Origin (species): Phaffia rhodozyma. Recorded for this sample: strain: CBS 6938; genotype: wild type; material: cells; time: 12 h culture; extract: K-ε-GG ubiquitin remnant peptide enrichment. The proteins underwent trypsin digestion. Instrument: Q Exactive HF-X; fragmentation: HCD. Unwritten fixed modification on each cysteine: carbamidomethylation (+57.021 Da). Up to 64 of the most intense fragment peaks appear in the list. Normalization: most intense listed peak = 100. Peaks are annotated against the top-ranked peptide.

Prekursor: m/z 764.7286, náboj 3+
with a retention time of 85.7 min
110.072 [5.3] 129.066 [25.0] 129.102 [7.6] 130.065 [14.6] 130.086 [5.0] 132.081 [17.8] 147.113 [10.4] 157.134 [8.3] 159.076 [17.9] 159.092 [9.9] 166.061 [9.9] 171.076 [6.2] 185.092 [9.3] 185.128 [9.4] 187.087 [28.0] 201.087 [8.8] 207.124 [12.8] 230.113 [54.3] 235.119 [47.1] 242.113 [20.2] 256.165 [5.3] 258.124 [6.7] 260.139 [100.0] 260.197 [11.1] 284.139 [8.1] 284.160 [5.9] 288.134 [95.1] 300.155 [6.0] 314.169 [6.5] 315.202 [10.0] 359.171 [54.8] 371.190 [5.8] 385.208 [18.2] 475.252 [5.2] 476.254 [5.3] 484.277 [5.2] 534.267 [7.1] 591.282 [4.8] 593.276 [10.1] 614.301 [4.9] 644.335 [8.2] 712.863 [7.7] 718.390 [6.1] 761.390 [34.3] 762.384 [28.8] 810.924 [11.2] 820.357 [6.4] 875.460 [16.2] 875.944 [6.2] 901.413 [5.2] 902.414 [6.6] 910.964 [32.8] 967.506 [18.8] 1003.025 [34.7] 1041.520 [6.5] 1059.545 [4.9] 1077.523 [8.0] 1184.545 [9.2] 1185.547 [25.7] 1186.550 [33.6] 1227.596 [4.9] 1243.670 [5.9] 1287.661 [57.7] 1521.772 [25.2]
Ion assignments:
y1	147.113
y2	260.197
y7	762.384
y8	875.460
y10	1077.523
y12	1287.661
y12^2+	644.335
y13^2+	712.863
y14	1521.772
y14^2+	761.390
y15^2+	810.924
y17^2+	910.964
y18^2+	967.506
y19^2+	1003.025
b2	288.134
b3	359.171
y1-18	129.102
y1-17	130.086
a2	260.139
internal AI-28	157.134
internal SA	159.076
internal AI	185.128
internal AE	201.087
internal PH-28	207.124
internal PH	235.119
internal AIA	256.165
internal WA	258.124
internal AEV	300.155
internal IAE	314.169
internal AIAE	385.208
imm. H	110.072
imm. W	159.092
Proposed peptide: TWAIAEVPHPLSDLPCSSALK
Chance of being right: 0.99
Mods: only the fixed ones
Share of listed intensity explained: 66%
Source protein: Nuclear pore complex, Nup155 component (D Nup154, sc Nup157/Nup170) (A0A0F7SWC5)
Protein's organism: Phaffia rhodozyma